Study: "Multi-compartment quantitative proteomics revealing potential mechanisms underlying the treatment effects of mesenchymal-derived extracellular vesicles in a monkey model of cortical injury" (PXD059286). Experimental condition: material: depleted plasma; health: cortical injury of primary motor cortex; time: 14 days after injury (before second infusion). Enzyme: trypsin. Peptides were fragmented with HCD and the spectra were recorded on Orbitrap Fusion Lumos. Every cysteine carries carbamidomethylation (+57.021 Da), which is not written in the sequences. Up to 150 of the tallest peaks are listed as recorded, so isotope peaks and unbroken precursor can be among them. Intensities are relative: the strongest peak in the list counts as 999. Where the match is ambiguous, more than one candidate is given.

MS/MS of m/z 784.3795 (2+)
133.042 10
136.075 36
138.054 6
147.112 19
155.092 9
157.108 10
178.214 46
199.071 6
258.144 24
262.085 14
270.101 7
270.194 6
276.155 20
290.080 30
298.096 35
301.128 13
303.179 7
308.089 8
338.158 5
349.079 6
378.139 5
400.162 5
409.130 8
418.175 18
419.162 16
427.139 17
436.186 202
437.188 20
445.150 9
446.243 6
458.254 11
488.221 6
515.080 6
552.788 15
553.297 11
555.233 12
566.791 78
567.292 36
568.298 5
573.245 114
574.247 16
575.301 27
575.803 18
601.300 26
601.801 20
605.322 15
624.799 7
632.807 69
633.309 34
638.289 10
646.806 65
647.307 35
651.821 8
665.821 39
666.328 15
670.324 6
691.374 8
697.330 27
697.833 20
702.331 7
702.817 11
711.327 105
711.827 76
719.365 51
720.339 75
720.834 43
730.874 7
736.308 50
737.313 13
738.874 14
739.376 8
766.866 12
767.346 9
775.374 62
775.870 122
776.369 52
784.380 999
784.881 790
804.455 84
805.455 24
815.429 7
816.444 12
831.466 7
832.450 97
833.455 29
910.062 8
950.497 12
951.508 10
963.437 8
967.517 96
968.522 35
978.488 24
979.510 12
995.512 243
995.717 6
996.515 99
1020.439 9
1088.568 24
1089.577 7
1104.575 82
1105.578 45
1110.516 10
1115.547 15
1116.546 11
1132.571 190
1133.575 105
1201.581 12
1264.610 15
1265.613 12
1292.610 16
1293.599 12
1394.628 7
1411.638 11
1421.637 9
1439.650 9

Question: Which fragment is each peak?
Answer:
  147.11 y1
  276.16 y2
  436.19 y3
  573.25 y4
  736.31 y5
  963.44 y7
  1411.64 y11
  270.19 b2
  458.25 b4
  605.32 b5
  719.37 b6
  832.45 b7
  995.51 b8
  1132.57 b9
  566.79 b9^2
  1292.61 b10
  646.81 b10^2
  1421.64 b11
  711.33 b11^2
  258.14 y2-H2O
  418.18 y3-H2O
  419.16 y3-NH3
  555.23 y4-H2O
  1394.63 y11-NH3
  697.33 y11-H2O^2
  815.43 b7-NH3
  978.49 b8-NH3
  1115.55 b9-NH3
  638.29 b10-NH3^2
  702.82 b11-NH3^2
  691.37 a6
  804.46 a7
  967.52 a8
  1104.58 a9
  1264.61 a10
  775.37 prec-H2O^2
  775.87 prec-NH3^2
  784.38 prec^2
  262.09 internal CE-CO
  270.10 internal HC-CO
  290.08 internal CE
  298.10 internal HC
  301.13 internal YH
  409.13 internal HCE-H2O
  427.14 internal HCE
  574.25 internal IYHC
  133.04 imm(C(cam))
  136.08 imm(Y)
  437.19 y3 isotope
  567.29 b9^2 isotope
  647.31 b10^2 isotope
  697.83 y11-H2O^2 isotope
  711.83 b11^2 isotope
  737.31 y5 isotope
  776.37 prec-NH3^2 isotope
  784.88 prec^2 isotope
  805.46 a7 isotope
  833.46 b7 isotope
  968.52 a8 isotope
  996.52 b8 isotope
  1105.58 a9 isotope
  1116.55 b9-NH3 isotope
  1133.58 b9 isotope
  1265.61 a10 isotope

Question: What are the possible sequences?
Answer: RLGMFNIYHCEK
Confidence: high

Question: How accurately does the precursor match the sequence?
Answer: The expected m/z is 784.3790, making the error +0.6 ppm.